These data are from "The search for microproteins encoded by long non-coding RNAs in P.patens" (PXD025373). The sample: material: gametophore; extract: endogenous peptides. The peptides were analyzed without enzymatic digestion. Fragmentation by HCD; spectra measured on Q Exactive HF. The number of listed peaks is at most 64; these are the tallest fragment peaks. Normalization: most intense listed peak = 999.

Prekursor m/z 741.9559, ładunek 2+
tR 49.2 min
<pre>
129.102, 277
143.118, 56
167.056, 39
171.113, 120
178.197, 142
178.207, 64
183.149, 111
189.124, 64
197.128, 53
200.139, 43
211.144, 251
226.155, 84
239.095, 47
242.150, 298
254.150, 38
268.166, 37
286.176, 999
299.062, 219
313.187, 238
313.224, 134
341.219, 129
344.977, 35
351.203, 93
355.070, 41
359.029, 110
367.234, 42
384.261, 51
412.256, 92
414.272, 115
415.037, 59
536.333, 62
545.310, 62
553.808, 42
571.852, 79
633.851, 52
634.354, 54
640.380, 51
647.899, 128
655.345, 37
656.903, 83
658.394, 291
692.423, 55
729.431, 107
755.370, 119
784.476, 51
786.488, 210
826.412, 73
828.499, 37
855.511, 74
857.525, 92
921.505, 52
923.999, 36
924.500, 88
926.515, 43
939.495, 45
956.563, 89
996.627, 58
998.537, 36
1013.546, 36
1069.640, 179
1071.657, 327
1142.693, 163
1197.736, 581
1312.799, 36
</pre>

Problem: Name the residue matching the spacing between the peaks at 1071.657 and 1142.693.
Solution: The separation is 71.036, consistent with alanine (A) at residue mass 71.037.

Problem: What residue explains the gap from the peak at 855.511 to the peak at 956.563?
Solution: The two peaks differ by 101.052; this matches threonine (T), residue mass 101.048.

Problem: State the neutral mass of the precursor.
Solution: 1481.897 Da, the result of (m/z minus 1.00728) times 2.

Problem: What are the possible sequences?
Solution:
  VAAVAPKFATLKPLG [very high, 99%]

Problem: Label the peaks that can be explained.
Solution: {"143.118": "a2", "171.113": "b2", "183.149": "internal-PL-CO", "189.124": "y2", "211.144": "internal-PL", "226.155": "internal-PK", "242.150": "b3", "268.166": "y3-H2O", "286.176": "y3", "313.187": "internal-AAVA", "313.224": "a4", "341.219": "b4", "384.261": "a5", "412.256": "b5", "414.272": "y4", "536.333": "y10++", "545.310": "internal-PKFAT", "571.852": "y11++", "647.899": "b13++", "656.903": "y13++", "658.394": "internal-PKFATL", "692.423": "y14++", "784.476": "b8", "828.499": "y8-H2O", "855.511": "b9", "956.563": "b10", "1069.640": "b11", "1071.657": "y10", "1142.693": "y11", "1197.736": "b12", "1312.799": "y13"}

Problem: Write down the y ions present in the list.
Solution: y2, y3, y4, y10, y11, y13 and y14.